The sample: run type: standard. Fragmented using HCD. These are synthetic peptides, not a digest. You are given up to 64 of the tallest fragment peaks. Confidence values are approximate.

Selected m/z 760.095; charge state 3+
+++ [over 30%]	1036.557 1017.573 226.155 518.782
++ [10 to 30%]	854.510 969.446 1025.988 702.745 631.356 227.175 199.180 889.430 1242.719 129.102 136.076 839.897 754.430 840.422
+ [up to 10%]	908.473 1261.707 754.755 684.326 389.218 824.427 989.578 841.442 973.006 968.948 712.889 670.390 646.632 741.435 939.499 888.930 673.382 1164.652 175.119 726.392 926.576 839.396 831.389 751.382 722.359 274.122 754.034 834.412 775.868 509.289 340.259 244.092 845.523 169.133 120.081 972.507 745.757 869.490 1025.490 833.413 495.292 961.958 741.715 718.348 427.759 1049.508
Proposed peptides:
- GDLVRSILYPKPVNFQLYR - firm
Elemental formula: C107H168N28O27
Monoisotopic mass: 2277.2634 Da
Bond coverage: 9 of 18
Precursor neutral mass: 2277.263 Da
Residues whose order the peaks leave open: G1-D2, L3-R5, S6-L8, V13-N14, F15-Y18
Identified fragments: 120.081: imm. F | 136.076: imm. Y | 175.119: y1 | 199.180: internal IL-CO | 226.155: internal PK | 227.175: internal IL | 389.218: internal YPK | 427.759: b8++ | 509.289: b9++ | 518.782: y8++ | 631.356: y10++ | 670.390: b12++ | 702.745: y17+++ | 712.889: y11++ | 726.392: y5 | 854.510: b8 | 869.490: y14++ | 939.499: y7 | 989.578: a9 | 1017.573: b9 | 1036.557: y8 | 1164.652: y9 | 1242.719: b11 | 1261.707: y10